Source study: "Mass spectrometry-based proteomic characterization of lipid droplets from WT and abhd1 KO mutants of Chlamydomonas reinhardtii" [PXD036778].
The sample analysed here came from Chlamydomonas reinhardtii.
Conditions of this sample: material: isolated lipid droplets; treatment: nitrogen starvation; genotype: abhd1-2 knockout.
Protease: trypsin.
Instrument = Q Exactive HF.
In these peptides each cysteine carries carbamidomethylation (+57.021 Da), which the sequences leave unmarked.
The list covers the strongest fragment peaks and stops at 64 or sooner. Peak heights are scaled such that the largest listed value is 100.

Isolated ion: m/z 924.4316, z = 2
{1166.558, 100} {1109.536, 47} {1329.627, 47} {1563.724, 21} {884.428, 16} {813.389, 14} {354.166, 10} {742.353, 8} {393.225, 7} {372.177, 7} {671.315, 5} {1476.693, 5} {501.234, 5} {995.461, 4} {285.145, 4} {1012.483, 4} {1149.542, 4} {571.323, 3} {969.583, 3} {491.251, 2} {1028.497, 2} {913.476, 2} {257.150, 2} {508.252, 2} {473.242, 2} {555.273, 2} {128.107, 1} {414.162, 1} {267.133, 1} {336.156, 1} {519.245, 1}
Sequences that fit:
- [Acetyl]-LESFYGPQAAAYDAFR (probable)
Precursor error: -2.1 ppm
Matched intensity: 96%
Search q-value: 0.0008
Order not shown by the fragments: L1-E2, A14-R16
Interpreted peaks:
{1166.558, 100}(y11) {1109.536, 47}(y10) {1329.627, 47}(y12) {1563.724, 21}(y14) {884.428, 16}(y8) {813.389, 14}(y7) {354.166, 10}(b3-H2O) {742.353, 8}(y6) {393.225, 7}(y3) {372.177, 7}(b3) {671.315, 5}(y5) {1476.693, 5}(y13) {501.234, 5}(b4-H2O) {995.461, 4}(y9-NH3) {285.145, 4}(b2) {1012.483, 4}(y9) {1149.542, 4}(y11-NH3) {571.323, 3}(n/a) {969.583, 3}(n/a) {491.251, 2}(a4) {1028.497, 2}(n/a) {913.476, 2}(n/a) {257.150, 2}(a2) {508.252, 2}(y4) {473.242, 2}(n/a) {555.273, 2}(y10++) {128.107, 1}(a1) {414.162, 1}(n/a) {267.133, 1}(b2-H2O) {336.156, 1}(n/a) {519.245, 1}(b4)